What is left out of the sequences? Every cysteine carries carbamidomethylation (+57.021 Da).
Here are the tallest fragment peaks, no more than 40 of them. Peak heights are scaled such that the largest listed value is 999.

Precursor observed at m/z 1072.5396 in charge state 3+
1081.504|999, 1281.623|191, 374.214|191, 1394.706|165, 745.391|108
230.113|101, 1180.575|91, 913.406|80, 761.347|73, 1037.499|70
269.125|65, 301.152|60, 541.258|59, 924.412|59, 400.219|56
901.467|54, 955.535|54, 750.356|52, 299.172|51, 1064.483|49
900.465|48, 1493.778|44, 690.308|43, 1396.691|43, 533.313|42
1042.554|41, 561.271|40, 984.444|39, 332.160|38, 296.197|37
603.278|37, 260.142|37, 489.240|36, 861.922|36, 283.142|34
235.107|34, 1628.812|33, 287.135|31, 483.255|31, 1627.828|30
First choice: MKETAEAYLGQTVTQAVITVPAYFNDAQR, 99%
Calculated monoisotopic mass: 3214.5969 Da; From protein: Chaperone protein DnaK (dnaK_1, A0A9W6GRY0); Precursor neutral mass: 3214.597 Da; Order not shown by the fragments: M1-K2, E3-A5, G10-A16, A27-R29
Peak identities: 1081.50 -> y(9); 1281.62 -> y(11); 374.21 -> y(3); 1394.71 -> y(12); 230.11 -> internal QT; 1180.58 -> y(10); 913.41 -> y(7); 761.35 -> b(7); 1037.50 -> b(9); 269.13 -> internal GQT-H2O; 301.15 -> internal TQA; 541.26 -> y(9)^2; 924.41 -> b(8); 400.22 -> internal LGQT; 750.36 -> y(6); 299.17 -> internal LGQ; 1064.48 -> y(9)-NH3; 1493.78 -> y(13); 690.31 -> b(6); 561.27 -> b(5); 984.44 -> y(8); 332.16 -> internal PAY; 603.28 -> y(5); 260.14 -> b(2); 489.24 -> y(4); 861.92 -> b(16)^2; 283.14 -> internal TQA-H2O; 235.11 -> internal AY; 287.14 -> internal GQT

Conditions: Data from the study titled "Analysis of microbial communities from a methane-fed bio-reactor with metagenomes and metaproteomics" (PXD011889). Conditions of this sample: organism: bioreactor microbial community (Methylocystis, Pseudoxanthomonas, Meiothermus); treatment: methane with selenate as electron acceptor. The digesting enzyme was trypsin. The fragmentation method was HCD, and the measurements were made on Q Exactive Plus.